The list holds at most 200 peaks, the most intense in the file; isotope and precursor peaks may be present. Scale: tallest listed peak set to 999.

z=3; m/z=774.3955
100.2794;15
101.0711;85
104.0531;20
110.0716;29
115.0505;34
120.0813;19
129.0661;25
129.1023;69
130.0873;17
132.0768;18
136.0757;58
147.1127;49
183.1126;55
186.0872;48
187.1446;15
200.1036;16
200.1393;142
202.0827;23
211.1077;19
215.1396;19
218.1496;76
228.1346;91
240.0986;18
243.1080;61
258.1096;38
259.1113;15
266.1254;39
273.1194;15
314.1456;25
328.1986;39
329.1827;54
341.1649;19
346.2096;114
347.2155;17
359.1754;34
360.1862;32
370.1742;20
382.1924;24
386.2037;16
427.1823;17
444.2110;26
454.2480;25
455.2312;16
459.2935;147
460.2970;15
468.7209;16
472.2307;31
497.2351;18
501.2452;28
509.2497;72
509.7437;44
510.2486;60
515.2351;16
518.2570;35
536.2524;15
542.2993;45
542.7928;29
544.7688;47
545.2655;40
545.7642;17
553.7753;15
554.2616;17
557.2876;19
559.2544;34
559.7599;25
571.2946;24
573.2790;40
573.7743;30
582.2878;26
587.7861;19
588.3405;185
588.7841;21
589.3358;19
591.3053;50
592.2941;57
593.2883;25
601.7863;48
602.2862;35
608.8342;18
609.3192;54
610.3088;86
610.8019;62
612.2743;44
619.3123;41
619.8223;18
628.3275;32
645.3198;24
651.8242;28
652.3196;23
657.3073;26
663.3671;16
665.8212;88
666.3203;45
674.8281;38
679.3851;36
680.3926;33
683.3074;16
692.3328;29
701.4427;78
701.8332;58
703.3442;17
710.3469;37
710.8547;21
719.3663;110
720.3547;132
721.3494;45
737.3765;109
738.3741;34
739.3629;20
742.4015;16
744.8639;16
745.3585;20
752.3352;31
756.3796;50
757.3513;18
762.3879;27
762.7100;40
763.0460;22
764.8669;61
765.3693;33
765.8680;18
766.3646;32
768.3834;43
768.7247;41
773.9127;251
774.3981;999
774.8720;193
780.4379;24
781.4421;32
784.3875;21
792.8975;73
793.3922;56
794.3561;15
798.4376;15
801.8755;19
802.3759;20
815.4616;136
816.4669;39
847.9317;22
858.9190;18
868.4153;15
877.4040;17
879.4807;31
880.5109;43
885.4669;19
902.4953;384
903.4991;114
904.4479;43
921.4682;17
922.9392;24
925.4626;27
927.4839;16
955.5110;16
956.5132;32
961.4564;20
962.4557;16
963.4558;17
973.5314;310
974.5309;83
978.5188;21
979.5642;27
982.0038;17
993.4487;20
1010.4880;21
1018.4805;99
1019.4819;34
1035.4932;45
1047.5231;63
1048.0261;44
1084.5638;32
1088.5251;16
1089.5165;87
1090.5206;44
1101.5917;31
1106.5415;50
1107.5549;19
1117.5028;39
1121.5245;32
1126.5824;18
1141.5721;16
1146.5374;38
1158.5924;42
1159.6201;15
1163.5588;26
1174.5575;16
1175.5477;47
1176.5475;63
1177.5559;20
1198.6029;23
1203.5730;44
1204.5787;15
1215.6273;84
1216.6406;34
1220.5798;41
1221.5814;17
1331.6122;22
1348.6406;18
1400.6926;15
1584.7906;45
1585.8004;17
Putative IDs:
1) QVMIHQPSGGAGGQASNIEIQAK - 0.99
Error: +2.3 ppm | Explained intensity: 71% | Cleavages seen: 18 of 22 | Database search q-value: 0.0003 | Source protein: ATP-dependent Clp protease proteolytic subunit (clpP, F0RAN7) | Protein positions: 110-132 | Observed mass: 2320.165 Da | Peptide ends: one end was not made by the enzyme | Order not fixed by the main ion series: Q1-V2, P7-S8, N17-I18
Peak labels:
m/z 147.1127: y1
m/z 218.1496: y2
m/z 346.2096: y3
m/z 459.2935: y4
m/z 588.3405: y5
m/z 815.4616: y7
m/z 902.4953: y8
m/z 973.5314: y9
m/z 1101.5917: y10
m/z 1215.6273: y12
m/z 1584.7906: y17
m/z 792.8975: y17 2+
m/z 925.4626: y19 2+
m/z 982.0038: y20 2+
m/z 1047.5231: y21 2+
m/z 228.1346: b2
m/z 359.1754: b3
m/z 609.3192: b5
m/z 737.3765: b6
m/z 921.4682: b8
m/z 1035.4932: b10
m/z 518.2570: b10 2+
m/z 1106.5415: b11
m/z 553.7753: b11 2+
m/z 1163.5588: b12
m/z 582.2878: b12 2+
m/z 1220.5798: b13
m/z 610.8019: b13 2+
m/z 1348.6406: b14
m/z 674.8281: b14 2+
m/z 710.3469: b15 2+
m/z 129.1023: y1-H2O
m/z 130.0873: y1-NH3
m/z 328.1986: y3-H2O
m/z 329.1827: y3-NH3
m/z 798.4376: y7-NH3
m/z 885.4669: y8-NH3
m/z 955.5110: y9-H2O
m/z 956.5132: y9-NH3
m/z 1084.5638: y10-NH3
m/z 542.2993: y10-H2O 2+
m/z 542.7928: y10-NH3 2+
m/z 1141.5721: y11-NH3
m/z 571.2946: y11-NH3 2+
m/z 1198.6029: y12-NH3
m/z 784.3875: y17-NH3 2+
m/z 847.9317: y18-H2O 2+
m/z 211.1077: b2-NH3
m/z 341.1649: b3-H2O
m/z 454.2480: b4-H2O
m/z 455.2312: b4-NH3
m/z 591.3053: b5-H2O
m/z 592.2941: b5-NH3
m/z 719.3663: b6-H2O
m/z 720.3547: b6-NH3
m/z 360.1862: b6-H2O 2+
m/z 961.4564: b9-NH3
m/z 1018.4805: b10-NH3
m/z 509.2497: b10-H2O 2+
m/z 509.7437: b10-NH3 2+
m/z 1088.5251: b11-H2O
m/z 1089.5165: b11-NH3
m/z 544.7688: b11-H2O 2+
m/z 1146.5374: b12-NH3
m/z 573.2790: b12-H2O 2+
m/z 1203.5730: b13-NH3
m/z 601.7863: b13-H2O 2+
m/z 1331.6122: b14-NH3
m/z 665.8212: b14-H2O 2+
m/z 701.8332: b15-NH3 2+
m/z 744.8639: b16-H2O 2+
m/z 801.8755: b17-H2O 2+
m/z 858.9190: b18-NH3 2+
m/z 922.9392: b19-H2O 2+
m/z 101.0711: a1
m/z 200.1393: a2
m/z 768.3834: parent-H2O 3+
m/z 774.3981: parent 3+
m/z 115.0505: int. GG
m/z 129.0661: int. GA
m/z 186.0872: int. GQ
m/z 200.1036: int. QA
m/z 202.0827: int. SN
m/z 243.1080: int. GGQ
m/z 266.1254: int. HQ
m/z 273.1194: int. ASN
m/z 314.1456: int. AGGQ
m/z 370.1742: int. QPSG
m/z 382.1924: int. MIH
m/z 386.2037: int. ASNI
m/z 444.2110: int. SNIE
m/z 510.2486: int. MIHQ
m/z 104.0531: immonium M
m/z 110.0716: immonium H
m/z 347.2155: y3 isotope
m/z 460.2970: y4 isotope
m/z 545.2655: b11-H2O 2+ isotope
m/z 545.7642: b11-H2O 2+ 2nd isotope
m/z 602.2862: b13-H2O 2+ isotope
m/z 666.3203: b14-H2O 2+ isotope
m/z 710.8547: b15 2+ isotope
m/z 738.3741: b6 isotope
m/z 768.7247: parent-H2O 3+ isotope
m/z 793.3922: y17 2+ isotope
m/z 802.3759: b17-H2O 2+ isotope
m/z 816.4669: y7 isotope
m/z 903.4991: y8 isotope
m/z 962.4557: b9-NH3 isotope
m/z 963.4558: b9-NH3 2nd isotope
m/z 974.5309: y9 isotope
m/z 1019.4819: b10-NH3 isotope
m/z 1048.0261: y21 2+ isotope
m/z 1090.5206: b11-NH3 isotope
m/z 1204.5787: b13-NH3 isotope
m/z 1216.6406: y12 isotope
m/z 1221.5814: b13 isotope
m/z 1585.8004: y17 isotope

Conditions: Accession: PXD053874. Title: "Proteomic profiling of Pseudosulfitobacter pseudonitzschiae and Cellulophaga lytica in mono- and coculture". Species in the dataset: Cellulophaga lytica and Pseudosulfitobacter pseudonitzschiae. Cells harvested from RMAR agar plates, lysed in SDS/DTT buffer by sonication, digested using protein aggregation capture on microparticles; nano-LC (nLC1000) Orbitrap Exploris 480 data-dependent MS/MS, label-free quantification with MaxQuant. Sample details: material: cells from agar colonies; medium: RMAR agar (1.2% agar). Protein digestion was performed with trypsin. Fragmentation: HCD; instrument: Orbitrap Exploris 480.